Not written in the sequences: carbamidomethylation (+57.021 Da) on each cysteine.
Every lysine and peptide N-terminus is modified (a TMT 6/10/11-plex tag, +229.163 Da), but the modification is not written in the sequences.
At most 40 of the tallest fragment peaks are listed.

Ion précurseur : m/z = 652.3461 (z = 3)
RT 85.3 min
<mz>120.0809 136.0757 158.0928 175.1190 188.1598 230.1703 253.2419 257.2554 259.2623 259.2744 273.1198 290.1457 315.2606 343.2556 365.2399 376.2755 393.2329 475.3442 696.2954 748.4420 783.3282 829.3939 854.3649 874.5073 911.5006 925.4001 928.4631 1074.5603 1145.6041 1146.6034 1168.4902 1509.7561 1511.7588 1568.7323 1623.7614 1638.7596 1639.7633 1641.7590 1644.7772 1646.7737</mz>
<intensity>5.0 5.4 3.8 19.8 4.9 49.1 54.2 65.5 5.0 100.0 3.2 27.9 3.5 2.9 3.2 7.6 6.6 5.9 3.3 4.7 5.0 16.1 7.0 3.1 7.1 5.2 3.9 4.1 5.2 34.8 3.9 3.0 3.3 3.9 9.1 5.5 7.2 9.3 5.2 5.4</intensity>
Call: LSKNEAASSFGDDR (99%)
Chemical formula: C77[13C]8H137N21[15N]2O29
Calculated mass: 1954.0162 Da
Precursor mass error: +0.2 ppm
Cleavages seen: 8 of 13
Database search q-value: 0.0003
Measured neutral mass: 1954.016 Da
Fragment annotation:
m/z 230.17: cleaved tag
m/z 290.15: y2
m/z 175.12: y1
m/z 854.36: y8
m/z 925.40: y9
m/z 120.08: Imm-F
m/z 783.33: y7
m/z 1168.49: y11
m/z 158.09: y1-17
m/z 315.26: a1
m/z 696.30: y6
m/z 273.12: y2-17
m/z 343.26: b1

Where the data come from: Derived from Mytilus galloprovincialis. Sample conditions: run type: fraction series; material: gills; mixed conditions: control, solvent control (acetone) and TDCPP 10 µg/L at 7 and 28 days; extract: high pH reversed-phase peptide fraction; fraction: fraction 4. Protease for the digest: trypsin. Note that the instrument was LTQ Orbitrap Elite.